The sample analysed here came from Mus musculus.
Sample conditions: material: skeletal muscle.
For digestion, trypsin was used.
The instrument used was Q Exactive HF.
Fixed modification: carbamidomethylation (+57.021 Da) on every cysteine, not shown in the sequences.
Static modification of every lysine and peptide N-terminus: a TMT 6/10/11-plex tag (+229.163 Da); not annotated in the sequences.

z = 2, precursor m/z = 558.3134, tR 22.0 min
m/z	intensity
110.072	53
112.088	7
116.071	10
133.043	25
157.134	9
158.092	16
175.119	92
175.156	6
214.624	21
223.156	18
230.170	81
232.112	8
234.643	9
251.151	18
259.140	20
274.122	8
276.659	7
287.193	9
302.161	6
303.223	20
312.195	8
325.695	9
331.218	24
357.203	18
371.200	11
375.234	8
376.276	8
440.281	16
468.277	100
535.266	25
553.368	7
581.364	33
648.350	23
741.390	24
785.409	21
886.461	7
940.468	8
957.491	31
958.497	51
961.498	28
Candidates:
1. THICVTR, probability 0.99
Mods: only the fixed ones | Formula: C44[13C]4H83N14[15N]O13S | Calculated mass: 1114.6120 Da | Error: +0.2 ppm | Matched intensity: 72% | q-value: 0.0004 | Taxon: Mus musculus | Residues whose order the peaks leave open: V5-T6
Explained peaks: 175.12: y1, 375.23: y3, 535.27: y4, 648.35: y5, 785.41: y6, 331.22: b1, 468.28: b2, 581.36: b3, 741.39: b4, 371.20: b4++, 158.09: y1-NH3, 259.14: y2-NH3, 303.22: a1, 440.28: a2, 553.37: a3, 223.16: internal-HI-CO, 251.15: internal-HI, 274.12: internal-IC, 110.07: immonium H, 112.09: immonium R-NH3, 133.04: immonium C(cam), 230.17: intact tag